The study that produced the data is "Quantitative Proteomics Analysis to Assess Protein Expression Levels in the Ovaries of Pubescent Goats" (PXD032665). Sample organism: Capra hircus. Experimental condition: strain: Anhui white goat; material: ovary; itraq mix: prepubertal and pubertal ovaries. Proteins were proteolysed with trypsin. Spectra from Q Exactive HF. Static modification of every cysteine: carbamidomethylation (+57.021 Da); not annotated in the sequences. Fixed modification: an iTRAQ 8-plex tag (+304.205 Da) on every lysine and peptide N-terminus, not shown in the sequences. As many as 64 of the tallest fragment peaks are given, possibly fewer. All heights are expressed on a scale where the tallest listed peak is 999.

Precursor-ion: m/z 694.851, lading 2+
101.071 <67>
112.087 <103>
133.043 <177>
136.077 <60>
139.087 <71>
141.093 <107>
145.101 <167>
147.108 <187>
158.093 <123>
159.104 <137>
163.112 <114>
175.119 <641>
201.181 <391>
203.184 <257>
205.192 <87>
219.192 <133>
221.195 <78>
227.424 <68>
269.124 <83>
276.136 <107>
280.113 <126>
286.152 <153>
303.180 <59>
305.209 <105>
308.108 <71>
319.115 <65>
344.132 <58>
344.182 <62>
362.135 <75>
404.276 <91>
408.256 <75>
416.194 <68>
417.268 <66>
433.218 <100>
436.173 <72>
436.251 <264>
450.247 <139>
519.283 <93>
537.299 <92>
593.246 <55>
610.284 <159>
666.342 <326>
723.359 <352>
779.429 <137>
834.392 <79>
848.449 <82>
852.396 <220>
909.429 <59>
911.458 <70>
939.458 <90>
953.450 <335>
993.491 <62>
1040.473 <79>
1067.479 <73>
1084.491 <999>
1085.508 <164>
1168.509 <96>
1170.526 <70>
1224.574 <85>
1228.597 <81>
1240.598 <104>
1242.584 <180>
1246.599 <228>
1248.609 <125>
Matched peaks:
* 175.119 = y_1
* 723.359 = y_5
* 953.450 = y_7
* 666.342 = b_3
* 436.251 = b_1
* 852.396 = y_6
* 133.043 = imm C(cam)
* 610.284 = y_4
* 286.152 = y_2-NH3
* 450.247 = y_3
* 779.429 = b_4
* 158.093 = y_1-NH3
* 112.087 = imm R-NH3
* 433.218 = y_3-NH3
* 519.283 = b_2-H2O
* 537.299 = b_2
* 939.458 = b_5
* 834.392 = y_6-H2O
* 408.256 = a_1
* 911.458 = a_5
* 101.071 = imm Q
* 344.182 = internal TEL
* 303.180 = y_2
* 593.246 = y_4-NH3
Peptide call: MTELCFQR
Confidence in the match: almost certain
Competing matches: none close
PTMs: only the fixed ones; Chemical formula: C52[13C]7H97N16[15N]O17S2; Theoretical neutral mass: 1387.6895 Da; Intensity explained: 43%; Cleavages seen: 7 of 7; Stretches of unproven order: none